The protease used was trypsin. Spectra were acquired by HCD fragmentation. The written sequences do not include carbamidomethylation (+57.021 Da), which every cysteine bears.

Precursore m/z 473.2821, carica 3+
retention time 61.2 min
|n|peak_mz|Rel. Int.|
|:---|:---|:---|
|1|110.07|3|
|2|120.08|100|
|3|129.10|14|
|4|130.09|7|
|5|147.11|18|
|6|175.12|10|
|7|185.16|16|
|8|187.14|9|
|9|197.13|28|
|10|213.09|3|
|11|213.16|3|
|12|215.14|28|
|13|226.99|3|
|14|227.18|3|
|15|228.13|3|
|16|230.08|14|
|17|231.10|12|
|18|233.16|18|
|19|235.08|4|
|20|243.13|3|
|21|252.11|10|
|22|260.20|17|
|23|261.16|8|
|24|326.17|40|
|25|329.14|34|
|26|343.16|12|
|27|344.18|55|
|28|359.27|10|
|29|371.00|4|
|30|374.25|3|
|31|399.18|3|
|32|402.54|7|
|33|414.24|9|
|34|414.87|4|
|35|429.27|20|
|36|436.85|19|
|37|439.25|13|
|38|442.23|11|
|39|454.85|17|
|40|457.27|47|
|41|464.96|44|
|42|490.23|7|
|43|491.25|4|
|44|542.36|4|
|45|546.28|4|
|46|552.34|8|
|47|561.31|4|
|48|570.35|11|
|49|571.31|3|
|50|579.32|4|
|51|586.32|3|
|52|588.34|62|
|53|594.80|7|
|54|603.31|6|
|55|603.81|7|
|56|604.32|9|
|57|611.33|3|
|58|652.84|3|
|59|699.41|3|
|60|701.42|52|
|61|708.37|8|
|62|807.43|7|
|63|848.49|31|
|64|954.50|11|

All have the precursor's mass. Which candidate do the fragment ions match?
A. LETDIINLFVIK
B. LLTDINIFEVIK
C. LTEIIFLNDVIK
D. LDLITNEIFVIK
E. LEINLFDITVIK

C fits best. b and y ions matched to peaks: 5 for A, 4 for B, 10 for C, 3 for D and 4 for E.

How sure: 99%
Marked peaks:
ion	m/z
immonium F	120.08
y5+	588.34
b3+	344.18
y6+	701.42
b4+	457.27
b3-H2O+	326.17
int(NDV)	329.14
y7+	848.49
b2-H2O+	197.13
b2+	215.14
a4+	429.27
y1+	147.11
int(IF-CO)	233.16
y2+	260.20
int(VI-CO)	185.16
y1-H2O+	129.10
int(ND)	230.08
b4-H2O+	439.25
int(LND)	343.16
int(TE)	231.10
int(LNDV)	442.23
b5+	570.35
y3+	359.27
a2+	187.14
b5-H2O+	552.34
int(IF)	261.16
y1-NH3+	130.09
int(FLND)	490.23
a5+	542.36
y5-NH3+	571.31
int(TE-H2O)	213.09
b6-H2O+	699.41
int(LN)	228.13
int(IIF)	374.25
int(II)	227.18
int(EI)	243.13
int(VI)	213.16